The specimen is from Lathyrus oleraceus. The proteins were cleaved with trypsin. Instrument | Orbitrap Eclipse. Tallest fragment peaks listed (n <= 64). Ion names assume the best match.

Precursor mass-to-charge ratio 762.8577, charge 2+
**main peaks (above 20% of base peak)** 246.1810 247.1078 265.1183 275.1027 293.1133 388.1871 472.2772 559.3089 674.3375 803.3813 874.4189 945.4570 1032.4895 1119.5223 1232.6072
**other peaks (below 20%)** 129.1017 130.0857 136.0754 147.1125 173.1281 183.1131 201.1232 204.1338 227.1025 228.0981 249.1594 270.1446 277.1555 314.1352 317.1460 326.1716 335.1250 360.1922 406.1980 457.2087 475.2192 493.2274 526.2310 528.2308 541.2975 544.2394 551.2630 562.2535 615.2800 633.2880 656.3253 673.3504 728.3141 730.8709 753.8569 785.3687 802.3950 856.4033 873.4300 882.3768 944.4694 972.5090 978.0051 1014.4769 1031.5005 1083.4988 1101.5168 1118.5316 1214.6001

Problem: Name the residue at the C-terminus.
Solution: K (lysine).

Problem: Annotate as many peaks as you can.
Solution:
147.1125,y1
246.1810,y2
472.2772,y4
559.3089,y5
674.3375,y6
803.3813,y7
874.4189,y8
945.4570,y9
1032.4895,y10
1119.5223,y11
1232.6072,y12
293.1133,b2
406.1980,b3
493.2274,b4
129.1017,y1-H2O
130.0857,y1-NH3
541.2975,y5-H2O
656.3253,y6-H2O
785.3687,y7-H2O
856.4033,y8-H2O
1014.4769,y10-H2O
1101.5168,y11-H2O
551.2630,y11-H2O^2
1214.6001,y12-H2O
275.1027,b2-H2O
388.1871,b3-H2O
475.2192,b4-H2O
562.2535,b5-H2O
633.2880,b6-H2O
265.1183,a2
753.8569,p-H2O^2
173.1281,int LS-CO
183.1131,int LS-H2O
201.1232,int LS
227.1025,int PE
249.1594,int YL-CO
277.1555,int YL
314.1352,int SPE
317.1460,int SSAA
326.1716,int PEV
136.0754,immonium Y

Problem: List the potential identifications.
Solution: EYLSSAAEN(deam)SPEVK
P(correct): 99%

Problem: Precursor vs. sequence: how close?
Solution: The m/z should be 762.8568 in theory, so the error is +1.1 ppm.

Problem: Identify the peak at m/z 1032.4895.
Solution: m/z 1032.4895 corresponds to y10, i.e. the last 10 residues (SAAENSPEVK), charge 1+.

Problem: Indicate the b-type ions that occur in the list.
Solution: b2, b3 and b4.

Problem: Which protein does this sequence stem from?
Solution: Protein FATTY ACID EXPORT 3, chloroplastic (KIW84_033921, A0A9D4XY60, Pisum sativum), residues 155 to 168.